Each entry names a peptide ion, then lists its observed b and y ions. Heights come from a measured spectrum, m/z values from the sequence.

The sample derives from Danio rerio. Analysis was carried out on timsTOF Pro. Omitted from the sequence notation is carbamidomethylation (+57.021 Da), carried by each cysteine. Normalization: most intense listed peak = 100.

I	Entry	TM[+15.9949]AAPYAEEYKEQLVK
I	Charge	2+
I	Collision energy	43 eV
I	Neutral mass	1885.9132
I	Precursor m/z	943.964
    [246.18, 13] y_2
    [249.09, 15] b_2
    [320.13, 34] b_3
    [359.27, 16] y_3
    [391.16, 100] b_4
    [487.32, 15] y_4
    [488.22, 12] b_5
    [616.37, 16] y_5
    [651.28, 10] b_6
    [722.32, 9] b_7
    [744.46, 30] y_6
    [851.36, 10] b_8
    [907.52, 17] y_7
    [980.40, 9] b_9
    [1036.57, 4] y_8
    [1143.47, 16] b_10
    [1165.61, 15] y_9
    [1236.65, 4] y_10
    [1496.76, 6] y_12

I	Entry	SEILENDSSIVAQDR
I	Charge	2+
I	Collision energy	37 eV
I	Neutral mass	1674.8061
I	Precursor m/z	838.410
    [217.08, 100] b_2
    [290.15, 12] y_2
    [330.17, 66] b_3
    [418.20, 19] y_3
    [443.25, 50] b_4
    [489.24, 25] y_4
    [572.29, 46] b_5
    [588.31, 21] y_5
    [686.34, 32] b_6
    [701.39, 50] y_6
    [788.43, 19] y_7
    [801.36, 24] b_7
    [875.46, 24] y_8
    [975.43, 30] b_9
    [1088.51, 23] b_10
    [1104.53, 51] y_10
    [1233.57, 35] y_11

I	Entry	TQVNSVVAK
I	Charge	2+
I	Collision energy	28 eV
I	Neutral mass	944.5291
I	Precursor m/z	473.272
    [218.15, 35] y_2
    [230.11, 17] b_2
    [317.22, 6] y_3
    [329.18, 23] b_3
    [416.29, 6] y_4
    [503.32, 63] y_5
    [530.26, 24] b_5
    [617.36, 100] y_6
    [629.33, 14] b_6
    [716.43, 85] y_7
    [728.39, 17] b_7
    [799.43, 9] b_8
    [844.49, 7] y_8

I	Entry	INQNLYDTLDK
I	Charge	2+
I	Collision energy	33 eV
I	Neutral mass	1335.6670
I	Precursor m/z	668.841
    [356.19, 43] b_3
    [375.22, 11] y_3
    [470.24, 11] b_4
    [476.27, 42] y_4
    [583.32, 11] b_5
    [591.30, 35] y_5
    [746.38, 26] b_6
    [754.36, 10] y_6
    [867.45, 52] y_7
    [981.49, 38] y_8
    [1109.55, 11] y_9
    [1190.57, 100] b_10
    [1223.59, 28] y_10

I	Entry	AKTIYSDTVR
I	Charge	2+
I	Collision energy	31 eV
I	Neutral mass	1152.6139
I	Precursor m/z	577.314
    [200.14, 58] b_2
    [301.19, 83] b_3
    [375.24, 96] y_3
    [577.29, 75] y_5
    [577.33, 71] b_5
    [740.36, 100] y_6
    [853.44, 31] y_7
    [954.49, 85] y_8

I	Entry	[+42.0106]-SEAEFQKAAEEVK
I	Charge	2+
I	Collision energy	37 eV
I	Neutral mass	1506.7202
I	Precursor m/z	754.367
    [246.18, 10] y_2
    [259.09, 19] b_2
    [330.13, 100] b_3
    [375.22, 25] y_3
    [459.17, 52] b_4
    [504.27, 31] y_4
    [575.30, 65] y_5
    [606.24, 11] b_5
    [646.34, 36] y_6
    [734.30, 21] b_6
    [774.44, 47] y_7
    [862.39, 13] b_7
    [902.49, 21] y_8
    [933.43, 37] b_8
    [1004.47, 11] b_9
    [1049.56, 21] y_9
    [1133.51, 14] b_10
    [1178.61, 36] y_10
    [1249.64, 6] y_11
    [1262.55, 12] b_11
    [1361.62, 20] b_12

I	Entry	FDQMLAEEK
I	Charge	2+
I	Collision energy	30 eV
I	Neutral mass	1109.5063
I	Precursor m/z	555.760
    [263.10, 22] b_2
    [276.16, 20] y_2
    [391.16, 45] b_3
    [405.20, 42] y_3
    [476.24, 100] y_4
    [522.20, 10] b_4
    [589.32, 70] y_5
    [635.29, 8] b_5
    [706.32, 3] b_6
    [720.36, 51] y_6
    [835.37, 8] b_7
    [848.42, 44] y_7
    [963.45, 5] y_8

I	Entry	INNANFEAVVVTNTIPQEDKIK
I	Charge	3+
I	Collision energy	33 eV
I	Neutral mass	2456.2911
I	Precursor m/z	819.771
    [342.18, 19] b_3
    [413.21, 17] b_4
    [527.26, 20] b_5
    [632.36, 27] y_5
    [674.33, 39] b_6
    [760.42, 16] y_6
    [792.45, 20] y_14++
    [827.97, 25] y_15++
    [857.47, 19] y_7
    [874.41, 14] b_8
    [892.49, 100] y_16++
    [966.03, 22] y_17++
    [970.56, 13] y_8
    [973.47, 6] b_9
    [1023.05, 31] y_18++
    [1058.57, 24] y_19++
    [1071.60, 13] y_9
    [1099.56, 30] b_20++
    [1115.59, 20] y_20++
    [1172.61, 18] y_21++
    [1286.70, 7] y_11

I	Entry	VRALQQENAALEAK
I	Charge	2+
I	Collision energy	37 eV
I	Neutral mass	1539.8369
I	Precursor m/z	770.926
    [218.15, 68] y_2
    [256.18, 85] b_2
    [327.21, 60] b_3
    [347.19, 41] y_3
    [440.30, 100] b_4
    [460.28, 25] y_4
    [531.31, 65] y_5
    [568.36, 29] b_5
    [602.35, 43] y_6
    [696.42, 25] b_6
    [716.39, 12] y_7
    [825.46, 55] b_7
    [845.44, 48] y_8
    [939.50, 59] b_8
    [973.49, 49] y_9
    [1010.54, 28] b_9
    [1081.57, 37] b_10
    [1194.66, 32] b_11
    [1323.70, 15] b_12
    [1394.74, 51] b_13

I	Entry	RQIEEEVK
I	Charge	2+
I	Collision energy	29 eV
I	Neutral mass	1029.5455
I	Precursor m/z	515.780
    [246.18, 19] y_2
    [285.17, 19] b_2
    [375.22, 12] y_3
    [398.25, 17] b_3
    [504.27, 15] y_4
    [527.29, 5] b_4
    [656.34, 24] b_5
    [746.39, 13] y_6
    [785.38, 100] b_6
    [884.45, 15] b_7

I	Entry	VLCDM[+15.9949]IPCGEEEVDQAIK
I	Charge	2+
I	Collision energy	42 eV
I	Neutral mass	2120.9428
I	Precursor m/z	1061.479
    [331.23, 20] y_3
    [373.19, 22] b_3
    [459.29, 35] y_4
    [488.22, 21] b_4
    [574.32, 12] y_5
    [635.25, 55] b_5
    [673.39, 17] y_6
    [748.34, 100] b_6
    [802.43, 6] y_7
    [845.39, 14] b_7
    [931.47, 18] y_8
    [1005.42, 6] b_8
    [1060.52, 13] y_9
    [1062.44, 29] b_9
    [1117.54, 30] y_10
    [1374.62, 12] y_12
    [1487.70, 5] y_13

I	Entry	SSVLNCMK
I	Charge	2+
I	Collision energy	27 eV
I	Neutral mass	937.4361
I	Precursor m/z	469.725
    [274.14, 8] b_3
    [278.15, 52] y_2
    [387.22, 17] b_4
    [438.18, 100] y_3
    [501.27, 32] b_5
    [552.23, 73] y_4
    [665.31, 58] y_5
    [764.38, 40] y_6
    [851.41, 27] y_7